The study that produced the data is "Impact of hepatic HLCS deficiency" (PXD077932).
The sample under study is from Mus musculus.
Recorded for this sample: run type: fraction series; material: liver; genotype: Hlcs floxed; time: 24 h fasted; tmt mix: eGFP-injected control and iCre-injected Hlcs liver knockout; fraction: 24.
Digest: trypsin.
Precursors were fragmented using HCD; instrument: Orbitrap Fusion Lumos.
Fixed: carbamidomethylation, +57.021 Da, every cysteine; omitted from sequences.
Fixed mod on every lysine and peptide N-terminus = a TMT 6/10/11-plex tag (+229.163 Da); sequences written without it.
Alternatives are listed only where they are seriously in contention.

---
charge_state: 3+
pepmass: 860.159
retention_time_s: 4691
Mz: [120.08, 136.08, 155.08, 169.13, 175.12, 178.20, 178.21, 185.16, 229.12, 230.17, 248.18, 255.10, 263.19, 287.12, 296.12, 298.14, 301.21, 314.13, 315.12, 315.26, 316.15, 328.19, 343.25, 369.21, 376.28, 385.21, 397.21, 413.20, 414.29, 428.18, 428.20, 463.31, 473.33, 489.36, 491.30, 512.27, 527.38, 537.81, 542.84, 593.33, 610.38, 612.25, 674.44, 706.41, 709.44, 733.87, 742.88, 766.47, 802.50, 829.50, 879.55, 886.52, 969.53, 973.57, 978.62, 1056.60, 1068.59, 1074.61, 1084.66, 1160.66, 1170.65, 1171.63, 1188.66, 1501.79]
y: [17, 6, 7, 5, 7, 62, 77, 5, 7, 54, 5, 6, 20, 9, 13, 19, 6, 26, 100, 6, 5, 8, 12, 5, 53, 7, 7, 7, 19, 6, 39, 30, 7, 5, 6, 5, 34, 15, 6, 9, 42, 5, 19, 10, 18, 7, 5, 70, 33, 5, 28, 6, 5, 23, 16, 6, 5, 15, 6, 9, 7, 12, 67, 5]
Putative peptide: AIIFQGNTNPTDVVLGVFSK
How sure: secure, 99%
Formula: C113[13C]8H194N26[15N]2O33; Calculated monoisotopic mass: 2577.4572 Da; Explained intensity: 57%; Bond coverage: 16 of 19; From protein: Neuropilin-1 (Nrp1, P97333); Location: 378-397; Taxon: Mus musculus; Precursor neutral mass: 2577.455 Da; Residues whose order the peaks leave open: G6-N7, P10-D12
Fragment ions: 120.08 [F immonium]; 230.17 [tag ion]; 296.12 [int(PTD-H2O)]; 298.14 [int(TDV-H2O)]; 301.21 [b1]; 314.13 [int(PTD)]; 316.15 [int(TDV)]; 376.28 [y1]; 413.20 [int(PTDV)]; 414.29 [b2]; 428.18 [int(NPTD)]; 463.31 [y2]; 512.27 [int(PTDVV)]; 527.38 [b3]; 610.38 [y3]; 674.44 [b4]; 709.44 [y4]; 766.47 [y5]; 802.50 [b5]; 879.55 [y6]; 973.57 [b7]; 978.62 [y7]; 1056.60 [b8-H2O]; 1074.61 [b8]; 1160.66 [a9]; 1170.65 [b9-H2O]; 1171.63 [b9-NH3]; 1188.66 [b9]; 1501.79 [b12]